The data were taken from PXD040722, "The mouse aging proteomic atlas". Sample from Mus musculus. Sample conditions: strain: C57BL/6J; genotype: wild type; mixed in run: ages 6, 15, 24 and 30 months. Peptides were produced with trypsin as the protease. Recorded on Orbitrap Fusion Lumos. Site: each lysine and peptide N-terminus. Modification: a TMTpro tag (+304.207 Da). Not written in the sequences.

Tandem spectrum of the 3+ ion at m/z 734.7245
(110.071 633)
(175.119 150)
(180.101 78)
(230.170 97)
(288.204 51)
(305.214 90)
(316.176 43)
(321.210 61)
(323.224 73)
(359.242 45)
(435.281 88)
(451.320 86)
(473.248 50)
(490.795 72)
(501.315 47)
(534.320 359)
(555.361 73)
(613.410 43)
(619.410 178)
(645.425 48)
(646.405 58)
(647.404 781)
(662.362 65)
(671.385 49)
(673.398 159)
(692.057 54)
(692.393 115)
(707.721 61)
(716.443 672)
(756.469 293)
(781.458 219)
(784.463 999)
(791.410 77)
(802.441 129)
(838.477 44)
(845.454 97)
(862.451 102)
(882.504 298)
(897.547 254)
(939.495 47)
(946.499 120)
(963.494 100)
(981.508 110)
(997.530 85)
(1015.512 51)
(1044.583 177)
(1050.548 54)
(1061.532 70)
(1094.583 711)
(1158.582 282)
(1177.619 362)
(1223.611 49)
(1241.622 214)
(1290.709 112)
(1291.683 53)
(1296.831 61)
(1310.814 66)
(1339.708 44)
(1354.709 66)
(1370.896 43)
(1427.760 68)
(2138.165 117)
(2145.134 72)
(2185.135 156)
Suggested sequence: TQIHIM[Oxidation]PDTPEIM[Oxidation]LAR (firm)
Mods: oxidation on M6 and oxidation on M13; Elemental formula: C89[13C]7H161N23[15N]2O29S2; Precursor error: +0.3 ppm; Share of listed intensity explained: 61%; Cleavages seen: 10 of 15; Protein: Nebulin (Neb, A0A571BF58); Taxon: Mus musculus; Neutral mass: 2201.152 Da
Peaks accounted for: immonium H = 110.071, y1 = 175.119, whole tag = 305.214, y3 = 359.242, b2 = 534.320, y5-CH4SO = 555.361, a3 = 619.410, b3 = 647.404, a4 = 756.469, y7-CH4SO = 781.458, b4 = 784.463, y7 = 845.454, y8-CH4SO = 882.504, b5 = 897.547, y8 = 946.499, y9-CH4SO = 997.530, b6 = 1044.583, y9 = 1061.532, y10-CH4SO = 1094.583, y10 = 1158.582, y11-CH4SO = 1241.622, b9-H2O = 1339.708, y12-CH4SO = 1354.709